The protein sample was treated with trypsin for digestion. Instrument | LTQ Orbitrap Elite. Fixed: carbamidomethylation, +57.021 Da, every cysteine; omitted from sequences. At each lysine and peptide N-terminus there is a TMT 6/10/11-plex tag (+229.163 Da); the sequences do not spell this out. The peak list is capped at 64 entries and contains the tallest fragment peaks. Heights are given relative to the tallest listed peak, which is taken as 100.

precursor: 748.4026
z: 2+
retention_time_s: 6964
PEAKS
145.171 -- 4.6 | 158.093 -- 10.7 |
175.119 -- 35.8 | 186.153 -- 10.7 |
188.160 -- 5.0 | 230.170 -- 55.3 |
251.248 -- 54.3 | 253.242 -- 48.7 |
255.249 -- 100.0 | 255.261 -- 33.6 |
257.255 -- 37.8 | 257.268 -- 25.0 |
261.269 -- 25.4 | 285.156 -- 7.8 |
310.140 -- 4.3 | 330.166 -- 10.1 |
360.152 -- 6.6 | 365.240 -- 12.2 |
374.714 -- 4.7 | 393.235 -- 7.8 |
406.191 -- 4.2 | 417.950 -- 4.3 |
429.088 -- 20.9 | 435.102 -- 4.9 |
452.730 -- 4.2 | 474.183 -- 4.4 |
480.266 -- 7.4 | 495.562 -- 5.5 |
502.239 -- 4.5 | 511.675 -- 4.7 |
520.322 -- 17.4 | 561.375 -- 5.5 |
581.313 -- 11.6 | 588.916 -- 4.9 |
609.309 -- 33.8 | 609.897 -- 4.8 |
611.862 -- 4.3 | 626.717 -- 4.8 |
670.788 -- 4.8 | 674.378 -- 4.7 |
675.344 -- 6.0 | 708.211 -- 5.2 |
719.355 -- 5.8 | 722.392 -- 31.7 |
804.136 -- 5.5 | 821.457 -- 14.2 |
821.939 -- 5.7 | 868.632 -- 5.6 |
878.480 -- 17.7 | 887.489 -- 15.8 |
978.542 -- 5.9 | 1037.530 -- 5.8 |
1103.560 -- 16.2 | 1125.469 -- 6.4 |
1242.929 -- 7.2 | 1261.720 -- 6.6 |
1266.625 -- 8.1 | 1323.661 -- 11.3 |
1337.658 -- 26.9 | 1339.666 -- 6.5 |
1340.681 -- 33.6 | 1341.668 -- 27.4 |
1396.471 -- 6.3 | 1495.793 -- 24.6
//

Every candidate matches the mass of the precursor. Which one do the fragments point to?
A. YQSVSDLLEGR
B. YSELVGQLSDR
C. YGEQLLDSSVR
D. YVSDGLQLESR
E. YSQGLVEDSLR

B
The matched b and y ions number 3 for A, 10 for B, 3 for C, 3 for D and 4 for E.

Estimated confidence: 0.99
Fragment ions:
y1 175.119
y6 675.344
y8 887.489
y10 1103.560
b1 393.235
b2 480.266
b3 609.309
b4 722.392
b5 821.457
b6 878.480
y1-NH3 158.093
y3-NH3 360.152
a1 365.240
a3 581.313
parent 1495.793
internal VGQ 285.156
internal SEL 330.166
intact tag 230.170